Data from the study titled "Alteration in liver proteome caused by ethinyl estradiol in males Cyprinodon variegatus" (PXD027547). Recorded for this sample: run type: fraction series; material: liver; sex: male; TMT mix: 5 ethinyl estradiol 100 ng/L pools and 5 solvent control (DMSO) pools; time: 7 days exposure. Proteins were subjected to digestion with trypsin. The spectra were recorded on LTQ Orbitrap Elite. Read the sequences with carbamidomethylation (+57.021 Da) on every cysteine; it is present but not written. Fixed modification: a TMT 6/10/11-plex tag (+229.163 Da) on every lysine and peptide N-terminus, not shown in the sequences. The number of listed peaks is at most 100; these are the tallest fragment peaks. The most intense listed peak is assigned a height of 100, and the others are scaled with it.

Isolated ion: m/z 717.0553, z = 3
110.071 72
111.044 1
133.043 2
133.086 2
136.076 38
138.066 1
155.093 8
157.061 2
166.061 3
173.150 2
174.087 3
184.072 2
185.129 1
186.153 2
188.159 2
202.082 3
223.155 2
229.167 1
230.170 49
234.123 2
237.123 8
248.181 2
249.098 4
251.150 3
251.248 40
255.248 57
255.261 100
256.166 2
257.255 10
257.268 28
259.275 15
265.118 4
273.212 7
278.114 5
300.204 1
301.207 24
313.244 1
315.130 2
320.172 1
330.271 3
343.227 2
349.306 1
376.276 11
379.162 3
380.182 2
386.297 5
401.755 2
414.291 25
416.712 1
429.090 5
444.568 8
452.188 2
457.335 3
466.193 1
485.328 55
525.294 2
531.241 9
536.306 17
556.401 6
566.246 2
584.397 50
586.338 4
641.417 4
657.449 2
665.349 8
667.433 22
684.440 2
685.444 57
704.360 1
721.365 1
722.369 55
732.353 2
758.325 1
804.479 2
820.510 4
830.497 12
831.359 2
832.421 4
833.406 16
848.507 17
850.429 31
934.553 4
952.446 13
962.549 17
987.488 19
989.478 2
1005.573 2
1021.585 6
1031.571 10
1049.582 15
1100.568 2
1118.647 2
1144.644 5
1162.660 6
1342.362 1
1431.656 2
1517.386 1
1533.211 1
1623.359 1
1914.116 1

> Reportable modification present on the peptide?
Nope.

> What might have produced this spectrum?
AIAVTYNSLHQGECK
Confidence in the match: firm, 99%

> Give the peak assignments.
110.071 imm H | 133.043 imm C(cam) | 136.076 imm Y | 174.087 internal NS-CO | 184.072 internal NS-H2O | 185.129 internal IA | 202.082 internal NS | 223.155 internal LH-CO | 230.170 whole tag | 237.123 internal TY-CO | 251.150 internal LH | 265.118 internal TY | 273.212 a1 | 278.114 internal YN | 301.207 b1 | 315.130 internal QGE | 376.276 y1 | 379.162 internal TYN | 386.297 a2 | 414.291 b2 | 416.712 y5-H2O++ | 452.188 internal HQGE | 457.335 a3 | 466.193 internal TYNS | 485.328 b3 | 536.306 y2 | 556.401 a4 | 584.397 b4 | 657.449 a5 | 665.349 y3 | 667.433 b5-H2O | 685.444 b5 | 704.360 y4-H2O | 722.369 y4 | 820.510 a6 | 830.497 b6-H2O | 832.421 y5-H2O | 833.406 y5-NH3 | 848.507 b6 | 850.429 y5 | 934.553 a7 | 962.549 b7 | 987.488 y6 | 1021.585 a8 | 1031.571 b8-H2O | 1049.582 b8 | 1100.568 y7 | 1162.660 b9

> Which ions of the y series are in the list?
y1, y2, y3, y4, y5, y6 and y7.

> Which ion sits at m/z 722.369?
The peak at m/z 722.369 belongs to y4, i.e. the last 4 residues (GECK), charge 1+.

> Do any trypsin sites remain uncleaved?
The peptide contains none.

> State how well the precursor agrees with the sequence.
The calculated m/z is 717.0540, so the error is +1.7 ppm.